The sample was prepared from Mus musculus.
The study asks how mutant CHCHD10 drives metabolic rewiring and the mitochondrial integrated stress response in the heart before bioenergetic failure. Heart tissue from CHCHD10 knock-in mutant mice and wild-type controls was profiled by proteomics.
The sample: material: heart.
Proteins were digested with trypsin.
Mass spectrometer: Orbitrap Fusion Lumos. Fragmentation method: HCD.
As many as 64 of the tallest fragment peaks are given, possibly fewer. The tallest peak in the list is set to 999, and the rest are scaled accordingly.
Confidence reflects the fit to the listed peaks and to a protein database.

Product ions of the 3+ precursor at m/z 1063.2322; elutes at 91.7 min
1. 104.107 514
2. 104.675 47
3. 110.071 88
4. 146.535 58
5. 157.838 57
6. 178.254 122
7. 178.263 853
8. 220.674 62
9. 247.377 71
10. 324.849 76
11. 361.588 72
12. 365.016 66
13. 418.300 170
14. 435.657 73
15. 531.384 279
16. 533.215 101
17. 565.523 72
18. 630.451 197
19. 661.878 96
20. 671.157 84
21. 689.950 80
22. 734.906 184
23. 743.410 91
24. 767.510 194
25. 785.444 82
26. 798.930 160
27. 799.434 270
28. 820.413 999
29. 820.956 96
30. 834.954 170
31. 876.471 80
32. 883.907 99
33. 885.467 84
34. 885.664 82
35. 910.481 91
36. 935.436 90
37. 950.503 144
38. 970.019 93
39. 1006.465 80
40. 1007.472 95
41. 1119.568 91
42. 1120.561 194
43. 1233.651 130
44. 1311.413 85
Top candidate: [TMTpro]-LLVHGPTSETEQATSVLLADPC[Carbamidomethyl]FQLR as its M+1 isotope 65% / [TMTpro]-LLVHGPTSETEQ[Deamidated]ATSVLLADPC[Carbamidomethyl]FQLR 20% / another sequence or form 15%
Deamidation and a 13C precursor both add about 1 Da.
Source protein: E3 ubiquitin-protein ligase RNF123 (Rnf123, Q5XPI3) | Protein positions: 1159-1184 | Neutral mass: 3186.675 Da (M+1 peak)
What each peak is (top candidate): 110.071 -> imm. H, 418.300 -> b1+, 531.384 -> b2+, 533.215 -> int. PC[Carbamidomethyl]FQ, 630.451 -> b3+, 734.906 -> b11++, 767.510 -> b4+, 798.930 -> b12++, 799.434 -> b12++ isotope, 820.413 -> y6+, 876.471 -> b14-NH3++, 935.436 -> y7+, 1006.465 -> y8+, 1007.472 -> y8+ isotope, 1119.568 -> y9+